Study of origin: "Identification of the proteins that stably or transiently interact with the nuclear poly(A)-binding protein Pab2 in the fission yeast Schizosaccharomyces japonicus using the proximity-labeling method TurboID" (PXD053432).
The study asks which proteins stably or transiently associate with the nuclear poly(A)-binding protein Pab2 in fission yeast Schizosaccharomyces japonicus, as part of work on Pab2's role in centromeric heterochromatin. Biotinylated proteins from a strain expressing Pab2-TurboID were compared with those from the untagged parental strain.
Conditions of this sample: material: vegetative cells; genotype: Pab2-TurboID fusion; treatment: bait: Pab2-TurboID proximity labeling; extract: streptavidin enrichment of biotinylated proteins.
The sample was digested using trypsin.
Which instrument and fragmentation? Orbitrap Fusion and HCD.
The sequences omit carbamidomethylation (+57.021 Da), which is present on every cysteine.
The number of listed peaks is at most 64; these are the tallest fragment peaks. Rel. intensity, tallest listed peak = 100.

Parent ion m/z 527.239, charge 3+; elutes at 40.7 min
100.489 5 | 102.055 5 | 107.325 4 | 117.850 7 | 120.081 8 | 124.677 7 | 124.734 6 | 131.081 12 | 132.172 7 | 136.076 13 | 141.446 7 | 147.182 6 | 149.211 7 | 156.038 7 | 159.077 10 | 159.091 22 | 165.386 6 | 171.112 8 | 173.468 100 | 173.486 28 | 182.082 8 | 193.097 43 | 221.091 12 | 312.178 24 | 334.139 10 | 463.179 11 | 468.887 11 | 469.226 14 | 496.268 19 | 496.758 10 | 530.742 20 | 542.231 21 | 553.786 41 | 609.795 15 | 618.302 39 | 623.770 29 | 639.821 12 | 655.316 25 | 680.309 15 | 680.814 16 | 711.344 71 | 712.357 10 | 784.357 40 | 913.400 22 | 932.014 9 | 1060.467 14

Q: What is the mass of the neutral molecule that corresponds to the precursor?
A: In daltons, 1578.695, from (m/z − 1.00728) × 3.

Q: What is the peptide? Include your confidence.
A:
  GYIGEFEEIDDHR - secure

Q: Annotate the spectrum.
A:
imm E 102.055
imm F 120.081
imm Y 136.076
a(2) 193.097
b(2) 221.091
y(2) 312.178
GEF internal 334.139
GEFE internal 463.179
y(8)^2 530.742
y(4) 542.231
y(10)^2 623.770
y(5) 655.316
y(11)^2 680.309
y(11)^2 13C 680.814
y(6) 784.357
y(7) 913.400
y(8) 1060.467

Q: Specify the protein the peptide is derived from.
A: 40S ribosomal protein S15a (rps22b, B6JY53), residues 45 to 57 (not unique: other genes encoding it, 1).

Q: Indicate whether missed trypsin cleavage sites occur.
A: It has none.